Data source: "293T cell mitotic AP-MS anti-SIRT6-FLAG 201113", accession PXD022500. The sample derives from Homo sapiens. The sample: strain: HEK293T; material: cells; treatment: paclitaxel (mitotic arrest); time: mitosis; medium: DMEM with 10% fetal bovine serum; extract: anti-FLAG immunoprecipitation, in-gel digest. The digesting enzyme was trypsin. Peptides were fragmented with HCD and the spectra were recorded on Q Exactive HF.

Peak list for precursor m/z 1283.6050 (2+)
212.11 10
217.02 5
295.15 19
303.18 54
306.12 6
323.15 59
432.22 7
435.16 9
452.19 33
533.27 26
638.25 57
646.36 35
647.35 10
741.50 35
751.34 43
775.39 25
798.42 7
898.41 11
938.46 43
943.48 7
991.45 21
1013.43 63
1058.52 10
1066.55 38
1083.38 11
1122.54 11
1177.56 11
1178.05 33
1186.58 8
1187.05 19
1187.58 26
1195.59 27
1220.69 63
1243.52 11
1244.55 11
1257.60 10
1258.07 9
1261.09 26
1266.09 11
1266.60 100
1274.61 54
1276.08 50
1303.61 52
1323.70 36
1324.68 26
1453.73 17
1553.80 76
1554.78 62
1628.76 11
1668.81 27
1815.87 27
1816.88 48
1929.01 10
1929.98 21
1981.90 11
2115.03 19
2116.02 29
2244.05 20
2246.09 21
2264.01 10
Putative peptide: H[Carbamidomethyl]QEGEIFDTEKEKYEITEQR (45%); alternatively [Carbamidomethyl]-HQEGEIFDTEKEKYEITEQR (40%)
From protein: Large ribosomal subunit protein eL6 (RPL6, Q02878) | Position in protein: 227-246
Peak labels (first sequence):
212.11 10 unassigned
217.02 5 unassigned
295.15 19 a_2
303.18 54 y_2
306.12 6 b_2-NH3
323.15 59 b_2
432.22 7 y_3
435.16 9 b_3-NH3
452.19 33 b_3
533.27 26 y_4
638.25 57 b_5
646.36 35 y_5
647.35 10 unassigned
741.50 35 unassigned
751.34 43 b_6
775.39 25 y_6
798.42 7 unassigned
898.41 11 b_7
938.46 43 y_7
943.48 7 unassigned
991.45 21 unassigned
1013.43 63 b_8
1058.52 10 unassigned
1066.55 38 y_8
1083.38 11 unassigned
1122.54 11 y_18++
1177.56 11 y_19-H2O++
1178.05 33 y_19-NH3++
1186.58 8 y_19++
1187.05 19 unassigned
1187.58 26 unassigned
1195.59 27 y_9
1220.69 63 unassigned
1243.52 11 b_10
1244.55 11 unassigned
1257.60 10 unassigned
1258.07 9 unassigned
1261.09 26 unassigned
1266.09 11 unassigned
1266.60 100 unassigned
1274.61 54 p-H2O++
1276.08 50 unassigned
1303.61 52 unassigned
1323.70 36 y_10
1324.68 26 unassigned
1453.73 17 unassigned
1553.80 76 y_12
1554.78 62 unassigned
1628.76 11 b_13
1668.81 27 y_13
1815.87 27 y_14
1816.88 48 y_14 iso1
1929.01 10 unassigned
1929.98 21 unassigned
1981.90 11 unassigned
2115.03 19 y_17
2116.02 29 y_17 iso1
2244.05 20 y_18
2246.09 21 unassigned
2264.01 10 b_18